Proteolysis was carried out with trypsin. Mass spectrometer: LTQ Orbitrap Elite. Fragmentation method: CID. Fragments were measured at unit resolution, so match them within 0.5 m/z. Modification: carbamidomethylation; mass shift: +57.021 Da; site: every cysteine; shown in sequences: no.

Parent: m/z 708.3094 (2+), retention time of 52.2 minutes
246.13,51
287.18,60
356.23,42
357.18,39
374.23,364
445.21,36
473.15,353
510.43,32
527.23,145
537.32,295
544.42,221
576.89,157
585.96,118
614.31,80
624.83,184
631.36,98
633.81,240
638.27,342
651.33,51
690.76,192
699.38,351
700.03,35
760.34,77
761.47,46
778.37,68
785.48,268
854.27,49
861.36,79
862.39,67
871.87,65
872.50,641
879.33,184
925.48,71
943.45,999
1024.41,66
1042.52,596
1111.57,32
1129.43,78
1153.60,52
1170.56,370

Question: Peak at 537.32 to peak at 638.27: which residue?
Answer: Delta = 100.95; match: threonine (T) (residue mass 101.05).

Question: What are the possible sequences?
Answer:
  NMQVASFTYSHM | confident, 99%

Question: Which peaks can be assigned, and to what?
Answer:
- 287.18: y2
- 537.32: y4
- 638.27: y5
- 785.48: y6
- 872.50: y7
- 943.45: y8
- 1042.52: y9
- 1170.56: y10
- 585.96: y10^2
- 651.33: y11^2
- 246.13: b2
- 473.15: b4
- 544.42: b5
- 631.36: b6
- 778.37: b7
- 879.33: b8
- 1129.43: b10
- 633.81: b11^2
- 854.27: y7-18
- 925.48: y8-18
- 1153.60: y10-17
- 576.89: y10-18^2
- 527.23: b5-17
- 614.31: b6-17
- 760.34: b7-18
- 861.36: b8-18
- 1111.57: b10-18
- 624.83: b11-18^2
- 445.21: a4
- 374.23: y3 or b3
- 699.38: precursor-18^2